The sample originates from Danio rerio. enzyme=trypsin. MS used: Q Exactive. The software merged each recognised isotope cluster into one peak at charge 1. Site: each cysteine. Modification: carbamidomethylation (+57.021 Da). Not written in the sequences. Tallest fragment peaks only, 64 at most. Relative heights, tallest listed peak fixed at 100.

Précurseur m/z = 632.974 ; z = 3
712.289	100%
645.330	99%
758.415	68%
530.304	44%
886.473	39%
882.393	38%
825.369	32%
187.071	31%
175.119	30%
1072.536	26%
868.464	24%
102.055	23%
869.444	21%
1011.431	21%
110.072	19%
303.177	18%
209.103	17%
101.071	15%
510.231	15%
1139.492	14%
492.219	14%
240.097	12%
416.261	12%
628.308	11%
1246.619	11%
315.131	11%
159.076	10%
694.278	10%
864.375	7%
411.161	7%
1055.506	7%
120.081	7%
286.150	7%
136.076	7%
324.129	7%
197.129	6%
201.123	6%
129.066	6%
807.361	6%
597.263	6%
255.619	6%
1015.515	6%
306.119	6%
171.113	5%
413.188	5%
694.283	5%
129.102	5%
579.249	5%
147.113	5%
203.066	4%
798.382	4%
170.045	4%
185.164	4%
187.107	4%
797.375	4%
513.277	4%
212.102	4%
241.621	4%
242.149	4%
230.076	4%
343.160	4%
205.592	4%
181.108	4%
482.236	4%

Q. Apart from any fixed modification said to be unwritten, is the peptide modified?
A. No modification to report.

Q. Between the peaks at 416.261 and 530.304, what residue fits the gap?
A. A residue mass of 114.043, that of asparagine (N), matches the observed gap of 114.043.

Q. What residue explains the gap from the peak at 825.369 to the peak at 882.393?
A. Between the peaks lies a gap of 57.024, matching glycine (G), for which the residue mass is 57.021.

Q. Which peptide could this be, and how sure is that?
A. HADSVSDLGEQIDNLQR
Probability: 99%

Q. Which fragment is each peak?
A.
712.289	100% b7
645.330	99% y5
758.415	68% y6
530.304	44% y4
886.473	39% y7
882.393	38% b9
825.369	32% b8
187.071	31% internal AD
175.119	30% y1
1072.536	26% y9
868.464	24% y7-H2O
102.055	23% Imm-E
869.444	21% y7-NH3
1011.431	21% b10
110.072	19% Imm-H
303.177	18% y2
209.103	17% b2
101.071	15% Imm-Q
510.231	15% b5
1139.492	14% b11
492.219	14% b5-H2O
240.097	12% ?
416.261	12% y3
628.308	11% y5-NH3
1246.619	11% ?
315.131	11% internal GEQ
159.076	10% internal AD-CO
694.278	10% b7-H2O
864.375	7% b9-H2O
411.161	7% b4
1055.506	7% y9-NH3
120.081	7% ?
286.150	7% y2-NH3
136.076	7% ?
324.129	7% b3
197.129	6% ?
201.123	6% ?
129.066	6% ?
807.361	6% b8-H2O
597.263	6% b6
255.619	6% b5++
1015.515	6% y8
306.119	6% b3-H2O
171.113	5% internal LG
413.188	5% b8++
694.283	5% ?
129.102	5% ?
579.249	5% b6-H2O
147.113	5% ?
203.066	4% internal DS
798.382	4% ?
170.045	4% ?
185.164	4% ?
187.107	4% internal SV
797.375	4% a8
513.277	4% y4-NH3
212.102	4% ?
241.621	4% ?
242.149	4% internal QI
230.076	4% internal DN
343.160	4% internal IDN
205.592	4% ?
181.108	4% a2
482.236	4% a5

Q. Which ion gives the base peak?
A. m/z 712.289 is identified as b7, representing the first 7 residues (HADSVSD), charge 1+.

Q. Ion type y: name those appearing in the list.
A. y1, y2, y3, y4, y5, y6, y7, y8 and y9.